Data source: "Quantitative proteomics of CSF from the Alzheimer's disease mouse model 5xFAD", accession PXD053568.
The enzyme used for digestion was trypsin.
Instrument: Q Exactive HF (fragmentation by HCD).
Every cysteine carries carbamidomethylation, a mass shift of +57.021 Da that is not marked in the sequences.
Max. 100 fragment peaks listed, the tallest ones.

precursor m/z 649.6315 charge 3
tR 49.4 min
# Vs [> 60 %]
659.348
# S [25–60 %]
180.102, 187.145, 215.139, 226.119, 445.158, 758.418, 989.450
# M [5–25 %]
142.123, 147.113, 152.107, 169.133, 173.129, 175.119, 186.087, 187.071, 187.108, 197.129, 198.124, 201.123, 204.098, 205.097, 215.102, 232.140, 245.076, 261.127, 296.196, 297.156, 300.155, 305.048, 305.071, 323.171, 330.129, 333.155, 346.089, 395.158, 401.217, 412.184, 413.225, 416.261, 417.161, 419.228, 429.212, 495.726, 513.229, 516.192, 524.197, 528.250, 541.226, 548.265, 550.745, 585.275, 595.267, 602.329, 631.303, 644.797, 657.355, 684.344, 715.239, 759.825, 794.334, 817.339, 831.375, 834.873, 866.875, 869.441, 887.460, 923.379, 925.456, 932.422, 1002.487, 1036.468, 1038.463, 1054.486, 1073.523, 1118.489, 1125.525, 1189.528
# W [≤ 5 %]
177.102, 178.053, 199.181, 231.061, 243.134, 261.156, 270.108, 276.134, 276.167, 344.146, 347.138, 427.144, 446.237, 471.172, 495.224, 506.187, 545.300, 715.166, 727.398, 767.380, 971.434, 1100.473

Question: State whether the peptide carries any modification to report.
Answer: Yes, this peptide has oxidation on M12.

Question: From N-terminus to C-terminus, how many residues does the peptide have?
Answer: 18 amino acid residues.

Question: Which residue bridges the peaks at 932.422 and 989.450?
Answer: The residue mass of glycine (G) is 57.021, which matches the gap of 57.028.

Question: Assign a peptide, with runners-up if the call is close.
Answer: LTVDDDVAEGTM(ox)VGDHTR - 99%

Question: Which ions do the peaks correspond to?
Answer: y1 = 175.119, a2 = 187.145, b2-H2O = 197.129, b2 = 215.139, y2 = 276.167, b3-H2O = 296.196, int. VAE = 300.155, int. VDD = 330.129, int. DDD = 346.089, y3 = 413.225, int. VDDD = 445.158, y9(2+) = 495.224, y4 = 528.250, y10-H2O(2+) = 550.745, y5 = 585.275, y11(2+) = 595.267, y12(2+) = 644.797, y6 = 684.344, y14(2+) = 759.825, y7-CH4SO = 767.380, y15(2+) = 817.339, y7 = 831.375, y16-CH4SO(2+) = 834.873, y16(2+) = 866.875, y8 = 932.422, y9-H2O = 971.434, y9 = 989.450, y10-CH4SO = 1054.486, y10-H2O = 1100.473, y10 = 1118.489, y11-CH4SO = 1125.525, y11 = 1189.528

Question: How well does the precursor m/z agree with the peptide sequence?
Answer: The m/z should be 649.6302 in theory, so the error is +2.0 ppm.